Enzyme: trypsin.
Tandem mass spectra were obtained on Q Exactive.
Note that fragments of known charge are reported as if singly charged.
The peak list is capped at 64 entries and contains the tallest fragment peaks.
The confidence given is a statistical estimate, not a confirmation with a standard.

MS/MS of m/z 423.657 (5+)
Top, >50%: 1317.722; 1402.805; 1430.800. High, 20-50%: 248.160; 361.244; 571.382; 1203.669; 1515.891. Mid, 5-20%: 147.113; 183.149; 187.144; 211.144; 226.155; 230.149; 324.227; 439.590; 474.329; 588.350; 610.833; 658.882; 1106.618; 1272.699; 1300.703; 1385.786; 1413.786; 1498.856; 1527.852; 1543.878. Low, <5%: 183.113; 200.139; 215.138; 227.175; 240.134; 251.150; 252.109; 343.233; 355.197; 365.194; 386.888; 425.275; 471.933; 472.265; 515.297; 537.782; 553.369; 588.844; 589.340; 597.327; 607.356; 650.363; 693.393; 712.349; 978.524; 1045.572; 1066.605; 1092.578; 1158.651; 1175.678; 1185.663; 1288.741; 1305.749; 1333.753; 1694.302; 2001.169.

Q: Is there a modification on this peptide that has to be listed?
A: No modifications to list.

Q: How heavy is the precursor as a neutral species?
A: 2113.249 Da, obtained as 5 × (m/z − 1.00728).

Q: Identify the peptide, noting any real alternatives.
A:
1. IPKEELDKILHNIPLLTK	near certain, 98%

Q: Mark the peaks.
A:
m/z 147.113: y1
m/z 248.160: y2
m/z 361.244: y3
m/z 474.329: y4
m/z 571.382: y5
m/z 2001.169: y17
m/z 211.144: b2
m/z 597.327: b5
m/z 1066.605: b9
m/z 658.882: b11++
m/z 439.590: b11+++
m/z 1430.800: b12
m/z 1543.878: b13
m/z 515.297: b13+++
m/z 230.149: y2-H2O
m/z 343.233: y3-H2O
m/z 553.369: y5-H2O
m/z 650.363: b11-NH3++
m/z 183.149: a2
m/z 1402.805: a12
m/z 1515.891: a13
m/z 187.144: internal LT-CO
m/z 215.138: internal LT
m/z 226.155: internal PK
m/z 227.175: internal IL
m/z 251.150: internal LH
m/z 252.109: internal HN
m/z 324.227: internal IPL
m/z 355.197: internal PKE
m/z 365.194: internal LHN
m/z 425.275: internal PLLT
m/z 712.349: internal PKEELD

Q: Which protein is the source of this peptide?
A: FAS1 domain-containing protein (NEMVEDRAFT_v1g957, A7SGF8), residues 198 to 215.

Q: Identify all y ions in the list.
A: y1, y2, y3, y4, y5 and y17.

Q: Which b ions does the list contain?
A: b2, b5, b9, b11, b12 and b13.

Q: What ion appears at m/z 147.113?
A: The ion at m/z 147.113 is y1, corresponding to the last residue (K), charge 1+.